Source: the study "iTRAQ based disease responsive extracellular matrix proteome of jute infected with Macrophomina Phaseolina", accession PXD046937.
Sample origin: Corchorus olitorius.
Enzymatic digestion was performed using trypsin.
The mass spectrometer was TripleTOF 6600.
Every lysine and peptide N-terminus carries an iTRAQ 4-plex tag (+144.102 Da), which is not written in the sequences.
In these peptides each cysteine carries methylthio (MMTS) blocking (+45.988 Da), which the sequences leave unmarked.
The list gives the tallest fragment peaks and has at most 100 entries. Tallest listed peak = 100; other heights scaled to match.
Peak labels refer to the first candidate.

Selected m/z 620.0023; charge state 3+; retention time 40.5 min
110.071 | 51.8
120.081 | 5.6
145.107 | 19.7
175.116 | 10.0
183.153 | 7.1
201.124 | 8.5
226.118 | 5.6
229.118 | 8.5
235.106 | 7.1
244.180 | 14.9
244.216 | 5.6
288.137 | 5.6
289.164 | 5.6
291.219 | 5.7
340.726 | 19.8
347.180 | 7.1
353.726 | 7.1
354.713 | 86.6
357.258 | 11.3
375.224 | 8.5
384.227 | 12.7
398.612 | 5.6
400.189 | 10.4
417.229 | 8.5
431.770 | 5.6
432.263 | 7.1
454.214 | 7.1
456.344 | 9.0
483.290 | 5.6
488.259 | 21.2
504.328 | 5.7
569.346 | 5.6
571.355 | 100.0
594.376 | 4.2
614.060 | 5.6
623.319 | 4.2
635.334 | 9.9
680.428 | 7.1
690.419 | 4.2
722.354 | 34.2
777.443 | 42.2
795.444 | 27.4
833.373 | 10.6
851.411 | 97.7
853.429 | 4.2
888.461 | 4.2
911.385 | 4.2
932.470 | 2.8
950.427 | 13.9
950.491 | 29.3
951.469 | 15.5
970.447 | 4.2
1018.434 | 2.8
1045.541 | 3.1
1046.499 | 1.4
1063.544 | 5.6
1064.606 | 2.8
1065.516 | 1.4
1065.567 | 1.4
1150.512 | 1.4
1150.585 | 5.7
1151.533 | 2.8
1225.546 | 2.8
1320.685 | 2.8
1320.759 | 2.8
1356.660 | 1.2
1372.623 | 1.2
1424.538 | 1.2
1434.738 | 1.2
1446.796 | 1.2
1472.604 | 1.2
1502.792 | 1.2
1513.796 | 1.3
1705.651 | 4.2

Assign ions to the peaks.
175.116 is y1 +R | 289.164 is y3 +GG | 488.259 is y5 +AQ | 635.334 is y6 +F | 722.354 is y7 +S | 851.411 is y8 +E | 1063.544 is y10 +IV | 1150.585 is y11 +S | 244.180 is b1 +V | 357.258 is b2 +L | 571.355 is b4 +VD | 354.713 is b5++ +H | 795.444 is b6 +S | 400.189 is y4-NH3 | 833.373 is y8-H2O | 932.470 is y9-H2O | 1045.541 is y10-H2O | 690.419 is b5-H2O | 777.443 is b6-H2O | 201.124 is int. SI | 229.118 is int. VE | 235.106 is int. SF | 110.071 is immonium H | 120.081 is immonium F

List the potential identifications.
- VLVDHSIVESFAQGGR: firm, 99%

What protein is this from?
beta-fructofuranosidase (COLO4_14132, A0A1R3JTA9), residues 580 to 595.